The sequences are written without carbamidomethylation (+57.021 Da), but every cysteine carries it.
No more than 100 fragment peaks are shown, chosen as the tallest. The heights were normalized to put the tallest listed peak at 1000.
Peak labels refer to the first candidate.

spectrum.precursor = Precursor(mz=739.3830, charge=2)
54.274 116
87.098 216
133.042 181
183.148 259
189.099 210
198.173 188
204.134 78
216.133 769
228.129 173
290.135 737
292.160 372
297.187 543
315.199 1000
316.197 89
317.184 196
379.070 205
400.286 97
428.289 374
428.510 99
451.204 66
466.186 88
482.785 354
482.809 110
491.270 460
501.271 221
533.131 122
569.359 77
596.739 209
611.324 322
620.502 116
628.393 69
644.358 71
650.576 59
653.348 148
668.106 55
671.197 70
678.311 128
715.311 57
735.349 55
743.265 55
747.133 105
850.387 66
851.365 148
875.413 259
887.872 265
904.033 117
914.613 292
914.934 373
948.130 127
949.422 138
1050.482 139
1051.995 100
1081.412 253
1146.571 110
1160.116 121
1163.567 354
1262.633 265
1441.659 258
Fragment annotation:
133.04 → imm C(cam)
204.13 → y2
216.13 → b2
297.19 → b3-H2O
315.20 → b3
428.29 → b4
451.20 → y4
628.39 → b6
678.31 → y6
735.35 → y7
850.39 → y8
949.42 → y9
1050.48 → y10
1163.57 → y11
1262.63 → y12
Best hit: SKVITVDGNICSGK (99%)
Modifications: only the fixed ones | Theoretical neutral mass: 1476.7606 Da | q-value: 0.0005 | Observed mass: 1476.751 Da | Stretches of unproven order: S1-K2, N9-I10, C11-S12, G13-K14

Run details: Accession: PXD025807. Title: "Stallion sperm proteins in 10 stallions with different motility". The sample was prepared from Equus caballus. Cleaved with trypsin. The spectra were recorded with CID fragmentation.